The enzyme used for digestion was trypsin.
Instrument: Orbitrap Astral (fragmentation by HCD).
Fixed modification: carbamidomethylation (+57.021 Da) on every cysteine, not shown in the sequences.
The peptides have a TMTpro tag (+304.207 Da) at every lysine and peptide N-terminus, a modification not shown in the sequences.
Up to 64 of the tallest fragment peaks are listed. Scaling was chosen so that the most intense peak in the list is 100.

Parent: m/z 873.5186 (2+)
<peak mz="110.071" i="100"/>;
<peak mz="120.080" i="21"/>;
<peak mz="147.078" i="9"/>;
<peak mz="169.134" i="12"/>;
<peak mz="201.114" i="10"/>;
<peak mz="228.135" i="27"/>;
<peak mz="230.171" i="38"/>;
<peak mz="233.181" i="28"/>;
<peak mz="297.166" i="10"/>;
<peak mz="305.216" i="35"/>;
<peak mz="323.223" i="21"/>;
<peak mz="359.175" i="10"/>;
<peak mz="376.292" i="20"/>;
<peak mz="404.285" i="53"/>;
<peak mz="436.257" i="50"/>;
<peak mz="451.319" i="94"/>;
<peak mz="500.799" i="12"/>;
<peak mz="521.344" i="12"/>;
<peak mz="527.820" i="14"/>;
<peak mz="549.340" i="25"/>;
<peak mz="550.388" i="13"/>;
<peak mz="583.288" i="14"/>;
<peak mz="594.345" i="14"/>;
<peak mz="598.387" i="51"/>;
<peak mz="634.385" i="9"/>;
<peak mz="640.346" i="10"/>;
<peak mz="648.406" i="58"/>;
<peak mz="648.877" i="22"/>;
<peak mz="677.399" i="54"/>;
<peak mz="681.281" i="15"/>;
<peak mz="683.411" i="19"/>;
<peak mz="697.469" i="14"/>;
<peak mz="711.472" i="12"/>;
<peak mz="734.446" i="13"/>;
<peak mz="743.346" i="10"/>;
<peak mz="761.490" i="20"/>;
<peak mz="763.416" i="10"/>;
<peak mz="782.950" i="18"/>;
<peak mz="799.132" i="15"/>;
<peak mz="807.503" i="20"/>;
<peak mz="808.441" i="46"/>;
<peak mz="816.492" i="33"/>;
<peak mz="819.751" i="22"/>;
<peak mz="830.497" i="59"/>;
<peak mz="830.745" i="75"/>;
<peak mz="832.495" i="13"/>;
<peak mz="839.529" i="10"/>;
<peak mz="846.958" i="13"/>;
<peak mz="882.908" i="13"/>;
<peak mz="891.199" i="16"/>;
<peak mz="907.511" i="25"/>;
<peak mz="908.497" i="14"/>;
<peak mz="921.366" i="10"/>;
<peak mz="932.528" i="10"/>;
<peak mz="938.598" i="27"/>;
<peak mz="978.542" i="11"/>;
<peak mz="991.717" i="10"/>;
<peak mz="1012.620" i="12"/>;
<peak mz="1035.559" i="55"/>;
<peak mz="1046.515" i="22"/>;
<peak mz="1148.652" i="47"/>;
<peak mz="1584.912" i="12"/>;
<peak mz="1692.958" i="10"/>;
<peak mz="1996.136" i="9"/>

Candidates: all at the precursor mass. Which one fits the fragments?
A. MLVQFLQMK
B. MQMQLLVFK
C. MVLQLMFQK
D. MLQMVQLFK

D
The matched b and y ions number 4 for A, 5 for B, 3 for C and 12 for D.

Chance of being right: 0.99
Labelled peaks: y1 at 451.319 | y2 at 598.387 | y3 at 711.472 | y4 at 839.529 | y5 at 938.598 | b1 at 436.257 | b2 at 549.340 | b3 at 677.399 | b4 at 808.441 | b5 at 907.511 | b6 at 1035.559 | b7 at 1148.652 | a2 at 521.344 | int. QMV at 359.175 | imm(F) at 120.080 | intact tag at 305.216